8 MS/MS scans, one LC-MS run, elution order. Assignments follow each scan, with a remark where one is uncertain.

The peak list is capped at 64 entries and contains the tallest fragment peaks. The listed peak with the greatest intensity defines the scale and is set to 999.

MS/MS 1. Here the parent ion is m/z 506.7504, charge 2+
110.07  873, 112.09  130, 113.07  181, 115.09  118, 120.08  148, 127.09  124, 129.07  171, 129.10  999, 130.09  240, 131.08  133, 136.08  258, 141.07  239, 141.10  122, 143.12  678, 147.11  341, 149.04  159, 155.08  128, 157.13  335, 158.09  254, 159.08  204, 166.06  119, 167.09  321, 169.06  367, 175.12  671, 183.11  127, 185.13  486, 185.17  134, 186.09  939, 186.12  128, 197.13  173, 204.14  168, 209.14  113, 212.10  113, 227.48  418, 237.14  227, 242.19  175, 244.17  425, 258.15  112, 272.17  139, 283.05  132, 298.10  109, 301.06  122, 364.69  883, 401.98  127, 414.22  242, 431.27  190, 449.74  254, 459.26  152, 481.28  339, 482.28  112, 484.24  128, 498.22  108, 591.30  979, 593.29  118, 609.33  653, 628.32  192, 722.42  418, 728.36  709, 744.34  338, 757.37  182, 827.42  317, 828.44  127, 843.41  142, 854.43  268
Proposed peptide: [Carbamidomethyl]-TPEASPEPK [0.40]
Annotated peaks:
y1 147.11
y2 244.17
y6 628.32
y7 757.37
y8 854.43
b1 159.08
y1-H2O 129.10
y1-NH3 130.09
a1 131.08

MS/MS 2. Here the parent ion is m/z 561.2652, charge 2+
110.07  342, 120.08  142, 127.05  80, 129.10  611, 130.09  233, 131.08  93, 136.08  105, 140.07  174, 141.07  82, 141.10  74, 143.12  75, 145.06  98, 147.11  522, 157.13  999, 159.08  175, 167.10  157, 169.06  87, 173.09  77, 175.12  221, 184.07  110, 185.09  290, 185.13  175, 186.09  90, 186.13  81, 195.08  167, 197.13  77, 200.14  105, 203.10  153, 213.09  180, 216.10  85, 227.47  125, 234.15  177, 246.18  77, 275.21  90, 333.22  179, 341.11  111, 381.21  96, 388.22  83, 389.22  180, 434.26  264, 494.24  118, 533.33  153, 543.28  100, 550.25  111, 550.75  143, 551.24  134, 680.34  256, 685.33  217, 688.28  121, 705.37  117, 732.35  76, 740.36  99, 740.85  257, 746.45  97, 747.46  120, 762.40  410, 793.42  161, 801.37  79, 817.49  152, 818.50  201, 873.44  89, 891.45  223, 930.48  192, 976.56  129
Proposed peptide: ETEGD[Carbamidomethyl]VTSVK [0.70]
Annotated peaks:
y1 147.11
y2 246.18
y3 333.22
y4 434.26
y5 533.33
y6 705.37
y7 762.40
y8 891.45
b6 688.28
y1-H2O 129.10
y1-NH3 130.09
y8-H2O 873.44
b2-H2O 213.09
a2 203.10

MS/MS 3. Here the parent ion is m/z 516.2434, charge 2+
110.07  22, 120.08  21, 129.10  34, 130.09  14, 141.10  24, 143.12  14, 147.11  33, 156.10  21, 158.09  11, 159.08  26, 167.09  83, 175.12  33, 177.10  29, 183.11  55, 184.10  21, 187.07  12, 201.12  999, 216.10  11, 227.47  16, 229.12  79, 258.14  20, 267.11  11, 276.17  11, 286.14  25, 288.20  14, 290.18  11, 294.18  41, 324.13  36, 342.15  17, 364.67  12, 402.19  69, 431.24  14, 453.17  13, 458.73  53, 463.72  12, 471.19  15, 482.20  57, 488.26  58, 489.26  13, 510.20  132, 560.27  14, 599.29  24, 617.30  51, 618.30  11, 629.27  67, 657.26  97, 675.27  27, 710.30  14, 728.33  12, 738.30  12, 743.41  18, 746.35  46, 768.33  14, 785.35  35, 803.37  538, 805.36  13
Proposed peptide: DLGEEH[Carbamidomethyl]FK [0.65]; alternatively DLGEE[Carbamidomethyl]HFK [0.10]
Same sequence; the site is what is uncertain.
Annotated peaks, assuming the first:
y1 147.11
y2 294.18
y3 488.26
y4 617.30
y5 746.35
y6 803.37
y6^2 402.19
y7^2 458.73
b2 229.12
b3 286.14
b6 738.30
y1-H2O 129.10
y1-NH3 130.09
y2-H2O 276.17
y4-H2O 599.29
y5-H2O^2 364.67
y6-H2O 785.35
a2 201.12
a3 258.14
int(GE-CO) 159.08
int(GE) 187.07
int(EH[Carbamidomethyl]) 324.13
int(EEH[Carbamidomethyl]) 453.17
int(GEEH[Carbamidomethyl]) 510.20
immonium H 110.07
immonium F 120.08

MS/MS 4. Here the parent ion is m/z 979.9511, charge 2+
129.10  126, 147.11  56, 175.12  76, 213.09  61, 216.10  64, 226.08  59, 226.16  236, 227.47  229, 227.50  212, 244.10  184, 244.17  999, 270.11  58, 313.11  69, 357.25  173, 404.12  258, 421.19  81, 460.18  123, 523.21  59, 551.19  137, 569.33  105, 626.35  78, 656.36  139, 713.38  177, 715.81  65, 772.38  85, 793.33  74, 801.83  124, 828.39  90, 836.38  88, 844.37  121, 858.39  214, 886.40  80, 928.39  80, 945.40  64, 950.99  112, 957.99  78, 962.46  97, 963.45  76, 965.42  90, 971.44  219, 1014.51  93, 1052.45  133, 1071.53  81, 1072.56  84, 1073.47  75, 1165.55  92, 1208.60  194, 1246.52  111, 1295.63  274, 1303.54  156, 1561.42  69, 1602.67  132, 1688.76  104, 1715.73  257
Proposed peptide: NEC[Carbamidomethyl]FLSH[Carbamidomethyl]KDDSPDLPK [0.65]
Annotated peaks:
y1 147.11
y2 244.17
y3 357.25
y5 569.33
y6 656.36
y8 886.40
y9 1014.51
y10 1208.60
y11 1295.63
y14^2 858.39
b2 244.10
b3 404.12
b4 551.19
b7 945.40
b8 1073.47
b10 1303.54
b13 1602.67
b13^2 801.83
b14 1715.73
y1-H2O 129.10
b2-H2O 226.08
b13-NH3^2 793.33
a2 216.10
precursor-NH3^2 971.44
int(PD) 213.09

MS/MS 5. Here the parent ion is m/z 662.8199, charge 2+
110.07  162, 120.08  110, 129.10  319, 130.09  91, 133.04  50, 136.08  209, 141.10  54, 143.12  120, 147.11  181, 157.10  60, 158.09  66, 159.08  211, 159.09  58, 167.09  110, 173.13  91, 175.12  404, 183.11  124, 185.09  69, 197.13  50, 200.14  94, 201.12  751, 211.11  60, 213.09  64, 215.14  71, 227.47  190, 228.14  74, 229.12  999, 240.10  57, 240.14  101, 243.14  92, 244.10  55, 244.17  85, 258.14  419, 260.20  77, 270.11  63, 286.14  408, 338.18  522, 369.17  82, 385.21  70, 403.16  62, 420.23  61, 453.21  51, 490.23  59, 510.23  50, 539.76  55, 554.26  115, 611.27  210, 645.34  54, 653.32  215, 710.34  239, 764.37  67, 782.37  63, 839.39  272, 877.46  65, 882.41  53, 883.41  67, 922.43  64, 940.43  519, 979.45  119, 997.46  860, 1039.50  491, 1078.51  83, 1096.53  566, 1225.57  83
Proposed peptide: VEVGTEVTD[Carbamidomethyl]YR [0.50]; alternatively VEVGTE[Carbamidomethyl]VTDYR [0.20]
Same sequence; the site is what is uncertain.
Annotated peaks, assuming the first:
y1 175.12
y2 338.18
y3 510.23
y4 611.27
y5 710.34
y6 839.39
y7 940.43
y8 997.46
y9 1096.53
y10 1225.57
b2 229.12
b4 385.21
y1-NH3 158.09
y7-H2O 922.43
y8-H2O 979.45
y8-H2O^2 490.23
y9-H2O 1078.51
y9-H2O^2 539.76
b2-H2O 211.11
a2 201.12
int(VG-CO) 129.10
int(VG) 157.10
int(GT) 159.08
int(VGT) 258.14
int(EVG) 286.14
immonium Y 136.08

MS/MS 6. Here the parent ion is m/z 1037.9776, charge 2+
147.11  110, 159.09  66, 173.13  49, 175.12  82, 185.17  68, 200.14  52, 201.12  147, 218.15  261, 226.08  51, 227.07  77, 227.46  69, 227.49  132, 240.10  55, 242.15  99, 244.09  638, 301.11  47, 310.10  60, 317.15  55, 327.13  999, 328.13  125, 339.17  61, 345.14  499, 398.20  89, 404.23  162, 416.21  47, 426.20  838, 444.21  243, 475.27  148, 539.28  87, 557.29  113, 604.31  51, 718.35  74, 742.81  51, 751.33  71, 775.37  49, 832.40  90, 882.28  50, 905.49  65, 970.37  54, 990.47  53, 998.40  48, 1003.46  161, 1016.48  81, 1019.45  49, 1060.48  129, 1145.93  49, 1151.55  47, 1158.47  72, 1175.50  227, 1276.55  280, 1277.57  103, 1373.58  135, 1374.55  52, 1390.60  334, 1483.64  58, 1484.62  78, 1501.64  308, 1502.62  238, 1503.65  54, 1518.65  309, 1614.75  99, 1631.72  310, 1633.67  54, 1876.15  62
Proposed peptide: DQTVIQNTD[Carbamidomethyl]GNNNEAWAK [0.60]
Annotated peaks:
y1 147.11
y2 218.15
y3 404.23
y4 475.27
y5 604.31
y6 718.35
y7 832.40
y9 1003.46
y10 1175.50
y11 1276.55
y12 1390.60
y13 1518.65
y14 1631.72
b2 244.09
b3 345.14
b4 444.21
b5 557.29
y2-H2O 200.14
y2-NH3 201.12
y12-NH3 1373.58
y13-NH3 1501.64
b2-H2O 226.08
b2-NH3 227.07
b3-H2O 327.13
b4-H2O 426.20
b5-H2O 539.28
a3 317.15
a4 416.21
immonium W 159.09

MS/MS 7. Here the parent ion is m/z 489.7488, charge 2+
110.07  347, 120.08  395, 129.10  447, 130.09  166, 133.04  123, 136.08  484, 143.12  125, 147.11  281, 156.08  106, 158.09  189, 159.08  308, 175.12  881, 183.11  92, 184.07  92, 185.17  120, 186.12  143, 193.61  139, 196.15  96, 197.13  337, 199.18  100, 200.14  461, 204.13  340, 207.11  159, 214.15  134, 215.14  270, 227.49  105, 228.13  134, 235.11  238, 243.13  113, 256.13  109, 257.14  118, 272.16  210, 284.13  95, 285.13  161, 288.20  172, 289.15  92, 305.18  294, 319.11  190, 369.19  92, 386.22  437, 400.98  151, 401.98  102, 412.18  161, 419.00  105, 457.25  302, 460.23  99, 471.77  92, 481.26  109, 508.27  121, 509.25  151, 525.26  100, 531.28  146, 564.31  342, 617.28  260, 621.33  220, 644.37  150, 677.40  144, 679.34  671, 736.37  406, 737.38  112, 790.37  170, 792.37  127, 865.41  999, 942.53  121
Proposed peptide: IED[Carbamidomethyl]FLER [0.45]; alternatively IEDFLE[Carbamidomethyl]R [0.10]
Same sequence; the site is what is uncertain.
Annotated peaks, assuming the first:
y1 175.12
y4 564.31
y5 736.37
y6 865.41
b2 243.13
y1-NH3 158.09
a2 215.14
immonium F 120.08

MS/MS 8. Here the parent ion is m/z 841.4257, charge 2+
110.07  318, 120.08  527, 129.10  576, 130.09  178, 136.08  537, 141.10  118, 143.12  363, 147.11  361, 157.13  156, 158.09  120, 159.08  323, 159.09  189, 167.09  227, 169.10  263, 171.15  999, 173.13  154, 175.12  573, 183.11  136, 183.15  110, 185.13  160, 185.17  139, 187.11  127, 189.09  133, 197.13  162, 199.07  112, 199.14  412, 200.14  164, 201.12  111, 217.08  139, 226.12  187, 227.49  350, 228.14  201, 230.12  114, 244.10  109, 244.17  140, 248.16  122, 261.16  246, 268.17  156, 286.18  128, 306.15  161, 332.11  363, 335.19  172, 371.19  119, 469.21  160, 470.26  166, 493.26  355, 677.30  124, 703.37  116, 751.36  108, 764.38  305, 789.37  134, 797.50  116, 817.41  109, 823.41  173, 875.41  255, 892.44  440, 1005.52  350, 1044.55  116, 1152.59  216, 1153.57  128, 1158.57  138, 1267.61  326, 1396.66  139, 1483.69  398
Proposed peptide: VVSEDFLQD[Carbamidomethyl]VSASTK [0.40]
Annotated peaks:
y1 147.11
y2 248.16
y3 335.19
y5 493.26
y7 764.38
y8 892.44
y9 1005.52
y10 1152.59
y11 1267.61
y12 1396.66
y13 1483.69
b2 199.14
b3 286.18
y1-H2O 129.10
y1-NH3 130.09
y8-NH3 875.41
b3-H2O 268.17
a2 171.15
int(SA) 159.08
int(VS-H2O) 169.10
int(VS) 187.11
int(ST) 189.09
int(SE-H2O) 199.07
int(SE) 217.08
int(FL) 261.16
int(SED) 332.11
immonium F 120.08

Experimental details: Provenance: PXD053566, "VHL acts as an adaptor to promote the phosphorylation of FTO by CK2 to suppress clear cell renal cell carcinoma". The sample was prepared from Homo sapiens. Digestion protease: trypsin. Recorded with HCD fragmentation (instrument: Q Exactive HF).